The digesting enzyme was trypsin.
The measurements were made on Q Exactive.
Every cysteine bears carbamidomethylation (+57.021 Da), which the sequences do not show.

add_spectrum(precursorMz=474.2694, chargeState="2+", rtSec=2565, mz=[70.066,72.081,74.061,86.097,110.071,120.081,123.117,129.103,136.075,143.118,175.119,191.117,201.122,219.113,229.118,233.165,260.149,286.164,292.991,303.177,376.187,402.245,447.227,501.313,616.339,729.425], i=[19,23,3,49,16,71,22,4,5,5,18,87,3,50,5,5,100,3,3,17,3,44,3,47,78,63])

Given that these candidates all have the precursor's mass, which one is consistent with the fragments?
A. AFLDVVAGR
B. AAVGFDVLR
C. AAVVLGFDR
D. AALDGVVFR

Option A.

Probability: 0.99
Assignments: 72.081 is Imm-V, 86.097 is Imm-L/I, 120.081 is Imm-F, 175.119 is y(1), 191.117 is a(2), 201.122 is internal LD-CO, 219.113 is b(2), 229.118 is internal LD, 303.177 is y(3), 376.187 is internal FLD, 402.245 is y(4), 447.227 is b(4), 501.313 is y(5), 616.339 is y(6), 729.425 is y(7)